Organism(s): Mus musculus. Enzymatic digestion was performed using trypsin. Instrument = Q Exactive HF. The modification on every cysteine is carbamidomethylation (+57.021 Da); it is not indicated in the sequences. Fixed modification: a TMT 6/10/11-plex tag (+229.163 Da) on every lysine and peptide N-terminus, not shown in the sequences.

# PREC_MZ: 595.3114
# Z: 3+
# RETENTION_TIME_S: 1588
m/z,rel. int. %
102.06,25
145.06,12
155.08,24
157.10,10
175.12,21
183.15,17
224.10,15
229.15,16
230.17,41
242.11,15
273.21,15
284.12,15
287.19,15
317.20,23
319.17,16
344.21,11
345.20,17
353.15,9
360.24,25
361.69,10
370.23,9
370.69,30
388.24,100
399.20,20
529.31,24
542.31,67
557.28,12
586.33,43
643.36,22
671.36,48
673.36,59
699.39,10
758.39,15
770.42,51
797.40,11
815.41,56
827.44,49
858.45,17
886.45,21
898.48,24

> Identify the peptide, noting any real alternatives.
GTPGESGAAGPSGPIGSR
Confidence: 99%

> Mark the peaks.
102.06  Imm-E
145.06  internal SG
155.08  internal PG
175.12  y1
224.10  internal GPS-H2O
230.17  cleaved tag
242.11  internal GPS
284.12  internal PGE
287.19  b1
319.17  y3
360.24  a2
370.23  b2-H2O
388.24  b2
529.31  y5
542.31  b4
586.33  y6
643.36  a5
671.36  b5
673.36  y7
758.39  b6
770.42  y8
797.40  b7-H2O
815.41  b7
827.44  y9
858.45  a8
886.45  b8
898.48  y10